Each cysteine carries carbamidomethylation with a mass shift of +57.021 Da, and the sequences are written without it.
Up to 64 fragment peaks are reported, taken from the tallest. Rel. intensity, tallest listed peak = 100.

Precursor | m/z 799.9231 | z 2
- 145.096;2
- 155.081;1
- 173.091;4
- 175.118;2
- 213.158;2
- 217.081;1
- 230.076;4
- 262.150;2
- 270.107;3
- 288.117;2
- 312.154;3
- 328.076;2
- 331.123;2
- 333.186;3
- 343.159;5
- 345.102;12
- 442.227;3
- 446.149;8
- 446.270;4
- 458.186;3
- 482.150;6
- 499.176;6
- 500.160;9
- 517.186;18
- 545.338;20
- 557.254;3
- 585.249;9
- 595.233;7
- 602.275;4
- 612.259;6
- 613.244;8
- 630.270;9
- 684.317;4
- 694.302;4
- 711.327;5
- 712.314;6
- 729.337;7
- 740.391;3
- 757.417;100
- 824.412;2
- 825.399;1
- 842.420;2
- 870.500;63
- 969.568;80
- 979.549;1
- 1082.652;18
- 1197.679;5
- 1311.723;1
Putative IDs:
  ATDNDIVIPDVLASR	99%
Intensity explained: 92%; Cleavages seen: 12 of 14; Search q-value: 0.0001; Precursor neutral mass: 1597.832 Da; Stretches of unproven order: A1-T2, P9-D10
Peak identities:
mz,ion
757.417,y7
969.568,y9
870.500,y8
545.338,y5
517.186,b5
1082.652,y10
345.102,DND internal
500.160,b5-NH3
630.270,b6
613.244,b6-NH3
446.149,TDND internal
729.337,b7
499.176,b5-H2O
612.259,b6-H2O
712.314,b7-NH3
1197.679,y11
711.327,b7-H2O
343.159,NDI internal
230.076,DN internal
602.275,a6
446.270,y4
173.091,b2
458.186,DNDI internal
270.107,b3-H2O
442.227,NDIV internal
740.391,y7-NH3
333.186,y3
312.154,PDV internal
175.118,y1
145.096,a2
824.412,b8-H2O
213.158,IV internal
842.420,b8
288.117,b3
262.150,y2
331.123,TDN internal
825.399,b8-NH3
1311.723,y12
155.081,b2-H2O
217.081,TD internal

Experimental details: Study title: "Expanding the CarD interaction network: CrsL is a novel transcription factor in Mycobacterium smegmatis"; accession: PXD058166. Sample source (organism): Mycolicibacterium smegmatis. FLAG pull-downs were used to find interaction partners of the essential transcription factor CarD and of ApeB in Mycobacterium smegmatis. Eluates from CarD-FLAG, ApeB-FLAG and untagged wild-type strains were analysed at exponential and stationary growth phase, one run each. Sample conditions: material: cells; genotype: ApeB-FLAG; treatment: anhydrotetracycline induction; dose: 10 ng/mL anhydrotetracycline; time: stationary phase (24 h); medium: Middlebrook 7H9 with 0.2% glycerol and 0.05% Tween 80; extract: anti-FLAG immunoprecipitation eluate. Proteolysis: trypsin. The fragmentation method was HCD, and the measurements were made on Orbitrap Fusion Lumos.